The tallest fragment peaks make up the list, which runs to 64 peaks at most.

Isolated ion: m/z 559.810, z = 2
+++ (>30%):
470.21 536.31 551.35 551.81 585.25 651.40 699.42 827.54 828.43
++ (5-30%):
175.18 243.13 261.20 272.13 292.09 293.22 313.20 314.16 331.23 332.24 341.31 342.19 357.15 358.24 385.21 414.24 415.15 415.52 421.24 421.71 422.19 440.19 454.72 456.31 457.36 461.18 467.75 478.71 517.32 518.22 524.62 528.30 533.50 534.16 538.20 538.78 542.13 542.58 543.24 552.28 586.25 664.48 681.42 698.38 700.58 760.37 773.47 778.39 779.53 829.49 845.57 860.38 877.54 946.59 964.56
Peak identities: 175.18: y1, 292.09: b2, 385.21: y3, 414.24: y7++, 421.24: b3, 456.31: y4, 517.32: b4-NH3, 534.16: b4, 585.25: y5, 681.42: y6-NH3, 698.38: y6, 827.54: y7
Potential peptides:
1) YKELEAPLR, very strong
Formula: C51H83N13O15; Bond coverage: 6 of 8; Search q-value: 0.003; Source protein: PsbP C-terminal domain-containing protein (AB1Y20_006732, A0AB34IZ79); Protein positions: 242-250; Protein's organism: Prymnesium parvum; Precursor neutral mass: 1117.605 Da; Order taken from the database: Y1-K2, P7-L8

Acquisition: Sample from Prymnesium parvum. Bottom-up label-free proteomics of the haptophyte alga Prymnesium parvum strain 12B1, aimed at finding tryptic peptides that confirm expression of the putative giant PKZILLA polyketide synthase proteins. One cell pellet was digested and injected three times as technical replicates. Sample details: strain: 12B1; material: lyophilized cell pellet; extract: tryptic peptides (urea/SDS lysate). enzyme=trypsin. Acquired on Orbitrap Fusion with CID. Fragments were measured at unit resolution, so match them within 0.5 m/z.